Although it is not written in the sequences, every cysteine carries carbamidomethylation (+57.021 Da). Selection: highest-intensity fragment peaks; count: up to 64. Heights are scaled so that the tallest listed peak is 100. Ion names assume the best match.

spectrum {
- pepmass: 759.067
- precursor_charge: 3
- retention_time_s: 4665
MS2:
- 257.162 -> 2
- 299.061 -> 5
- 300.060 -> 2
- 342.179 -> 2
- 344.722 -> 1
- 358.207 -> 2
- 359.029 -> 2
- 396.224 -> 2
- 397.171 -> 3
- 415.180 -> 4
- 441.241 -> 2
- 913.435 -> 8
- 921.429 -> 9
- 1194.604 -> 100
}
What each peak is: 913.435 is y7, 1194.604 is y10, 342.179 is b5, 441.241 is b6, 415.180 is int PTDT
Proposed peptides: {"AGGVGVIPTDTLPAIVCDLHNR": "toss-up, 60%"}
Observed mass: 2274.179 Da

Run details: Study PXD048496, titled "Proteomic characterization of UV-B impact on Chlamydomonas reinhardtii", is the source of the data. Source organism: Chlamydomonas reinhardtii. Recorded for this sample: material: cells, membrane-enriched pellet; treatment: UV-B; time: 16 h; medium: High Salt Medium. Protease used: trypsin. The instrument in this experiment was Q Exactive HF.